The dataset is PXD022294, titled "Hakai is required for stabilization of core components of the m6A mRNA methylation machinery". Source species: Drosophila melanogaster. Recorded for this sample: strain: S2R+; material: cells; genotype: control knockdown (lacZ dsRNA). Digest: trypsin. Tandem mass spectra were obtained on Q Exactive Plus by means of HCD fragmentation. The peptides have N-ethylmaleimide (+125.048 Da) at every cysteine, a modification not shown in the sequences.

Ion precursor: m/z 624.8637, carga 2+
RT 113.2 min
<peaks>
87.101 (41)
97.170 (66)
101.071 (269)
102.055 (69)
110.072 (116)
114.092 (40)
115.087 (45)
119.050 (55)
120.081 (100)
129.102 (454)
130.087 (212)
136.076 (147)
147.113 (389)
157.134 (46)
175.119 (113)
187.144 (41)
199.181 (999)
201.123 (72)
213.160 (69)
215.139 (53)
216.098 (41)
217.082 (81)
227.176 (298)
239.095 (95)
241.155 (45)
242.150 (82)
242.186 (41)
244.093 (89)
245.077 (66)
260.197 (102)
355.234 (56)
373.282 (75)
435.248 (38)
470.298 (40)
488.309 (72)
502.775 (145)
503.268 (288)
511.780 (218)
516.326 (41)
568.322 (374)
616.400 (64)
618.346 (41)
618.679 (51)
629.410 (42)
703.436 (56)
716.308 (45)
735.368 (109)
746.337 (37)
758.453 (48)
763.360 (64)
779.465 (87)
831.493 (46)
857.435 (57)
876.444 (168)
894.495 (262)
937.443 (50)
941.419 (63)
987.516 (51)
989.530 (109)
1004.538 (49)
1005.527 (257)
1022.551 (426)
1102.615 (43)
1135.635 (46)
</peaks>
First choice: IIQDYKDILK 0.99
Theoretical neutral mass: 1247.7125 Da; Mass error: +0.2 ppm; Intensity explained: 74%; Backbone bonds with an ion: 9 of 9; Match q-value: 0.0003; Observed mass: 1247.713 Da; Residues whose order the peaks leave open: none
Annotation:
<peaks>
87.101 (41) "?"
97.170 (66) "?"
101.071 (269) "imm. Q"
102.055 (69) "?"
110.072 (116) "?"
114.092 (40) "?"
115.087 (45) "?"
119.050 (55) "?"
120.081 (100) "?"
129.102 (454) "y1-H2O"
130.087 (212) "y1-NH3"
136.076 (147) "imm. Y"
147.113 (389) "y1"
157.134 (46) "?"
175.119 (113) "?"
187.144 (41) "?"
199.181 (999) "a2"
201.123 (72) "?"
213.160 (69) "?"
215.139 (53) "?"
216.098 (41) "internal QD-CO"
217.082 (81) "?"
227.176 (298) "b2"
239.095 (95) "?"
241.155 (45) "?"
242.150 (82) "internal IQ"
242.186 (41) "y2-H2O"
244.093 (89) "internal QD"
245.077 (66) "?"
260.197 (102) "y2"
355.234 (56) "b3"
373.282 (75) "y3"
435.248 (38) "?"
470.298 (40) "y4-H2O"
488.309 (72) "y4"
502.775 (145) "y8-H2O++"
503.268 (288) "y8-NH3++"
511.780 (218) "y8++"
516.326 (41) "?"
568.322 (374) "y9++"
616.400 (64) "y5"
618.346 (41) "?"
618.679 (51) "?"
629.410 (42) "?"
703.436 (56) "?"
716.308 (45) "?"
735.368 (109) "?"
746.337 (37) "?"
758.453 (48) "?"
763.360 (64) "?"
779.465 (87) "y6"
831.493 (46) "?"
857.435 (57) "?"
876.444 (168) "b7"
894.495 (262) "y7"
937.443 (50) "?"
941.419 (63) "?"
987.516 (51) "?"
989.530 (109) "b8"
1004.538 (49) "y8-H2O"
1005.527 (257) "y8-NH3"
1022.551 (426) "y8"
1102.615 (43) "b9"
1135.635 (46) "y9"
</peaks>